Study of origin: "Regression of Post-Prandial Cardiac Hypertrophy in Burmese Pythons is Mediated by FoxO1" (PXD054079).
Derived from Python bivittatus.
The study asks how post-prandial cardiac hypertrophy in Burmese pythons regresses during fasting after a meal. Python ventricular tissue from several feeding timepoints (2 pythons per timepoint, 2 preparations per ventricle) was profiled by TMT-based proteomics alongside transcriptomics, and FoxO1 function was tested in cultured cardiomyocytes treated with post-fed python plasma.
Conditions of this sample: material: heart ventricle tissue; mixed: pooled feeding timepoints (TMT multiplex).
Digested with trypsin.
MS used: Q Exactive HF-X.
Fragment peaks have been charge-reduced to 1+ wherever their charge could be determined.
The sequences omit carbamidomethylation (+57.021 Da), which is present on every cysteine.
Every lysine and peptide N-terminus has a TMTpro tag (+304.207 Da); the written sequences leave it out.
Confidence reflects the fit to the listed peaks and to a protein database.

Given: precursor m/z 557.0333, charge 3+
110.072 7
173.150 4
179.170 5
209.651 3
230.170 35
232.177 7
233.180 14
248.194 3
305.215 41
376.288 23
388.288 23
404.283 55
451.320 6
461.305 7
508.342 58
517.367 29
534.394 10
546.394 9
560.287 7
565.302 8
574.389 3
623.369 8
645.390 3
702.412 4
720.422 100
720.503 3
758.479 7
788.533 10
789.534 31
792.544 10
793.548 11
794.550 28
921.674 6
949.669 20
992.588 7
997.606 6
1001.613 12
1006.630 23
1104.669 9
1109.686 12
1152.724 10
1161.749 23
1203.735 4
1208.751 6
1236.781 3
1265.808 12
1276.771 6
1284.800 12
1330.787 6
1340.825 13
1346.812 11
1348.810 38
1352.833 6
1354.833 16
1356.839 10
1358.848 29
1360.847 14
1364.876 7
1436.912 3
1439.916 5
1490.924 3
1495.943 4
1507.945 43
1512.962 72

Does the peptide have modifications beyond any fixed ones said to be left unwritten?
No modifications to list.

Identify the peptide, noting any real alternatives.
1. VLKPDGK (99%)

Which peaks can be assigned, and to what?
y1 (451.320) | y2 (508.342) | y3 (623.369) | y4 (720.422) | y5 (1152.724) | y6 (1265.808) | b1 (404.283) | b2 (517.367) | b3 (949.669) | b5 (1161.749) | y4-H2O (702.412) | a1 (376.288) | a3 (921.674) | internal KPD (645.390) | internal LKPD (758.479) | whole tag (305.215)